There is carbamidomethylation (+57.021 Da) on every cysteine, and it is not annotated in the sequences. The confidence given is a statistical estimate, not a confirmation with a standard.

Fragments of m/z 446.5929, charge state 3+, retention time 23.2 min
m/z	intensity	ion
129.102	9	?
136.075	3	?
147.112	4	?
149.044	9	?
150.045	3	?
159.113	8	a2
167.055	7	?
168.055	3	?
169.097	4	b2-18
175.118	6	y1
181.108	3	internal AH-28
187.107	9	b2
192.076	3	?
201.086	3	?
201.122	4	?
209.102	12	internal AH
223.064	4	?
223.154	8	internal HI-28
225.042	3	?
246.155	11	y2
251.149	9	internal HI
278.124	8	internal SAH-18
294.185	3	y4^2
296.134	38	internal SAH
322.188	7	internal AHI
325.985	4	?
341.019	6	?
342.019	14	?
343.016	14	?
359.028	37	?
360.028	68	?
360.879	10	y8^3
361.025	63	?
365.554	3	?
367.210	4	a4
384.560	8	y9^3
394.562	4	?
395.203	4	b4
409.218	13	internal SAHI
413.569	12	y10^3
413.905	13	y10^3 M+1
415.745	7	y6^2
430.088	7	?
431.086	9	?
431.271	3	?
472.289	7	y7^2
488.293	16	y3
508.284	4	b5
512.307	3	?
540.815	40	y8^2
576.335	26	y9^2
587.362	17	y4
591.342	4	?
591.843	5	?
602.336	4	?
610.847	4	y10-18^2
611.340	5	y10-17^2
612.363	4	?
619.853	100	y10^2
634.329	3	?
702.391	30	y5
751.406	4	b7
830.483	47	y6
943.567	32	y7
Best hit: VSAHIKDVK[+114.0429]AR (confidence 0.99)
Mods: a diglycine remnant of ubiquitin on K9 | Elemental formula: C57H100N20O17 | Precursor mass error: -0.5 ppm | Explained intensity: 63% | Bond coverage: 10 of 10 | Precursor neutral mass: 1336.757 Da | Order not shown by the fragments: none

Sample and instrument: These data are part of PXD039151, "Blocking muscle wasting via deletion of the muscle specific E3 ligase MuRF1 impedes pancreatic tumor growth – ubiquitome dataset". The sample comes from Mus musculus. Experimental condition: material: tibialis anterior muscle (pooled); extract: diGly (K-ε-GG) ubiquitin remnant peptide enrichment. Enzyme used for proteolysis: trypsin. Tandem mass spectra were obtained on Orbitrap Fusion Lumos by means of HCD fragmentation.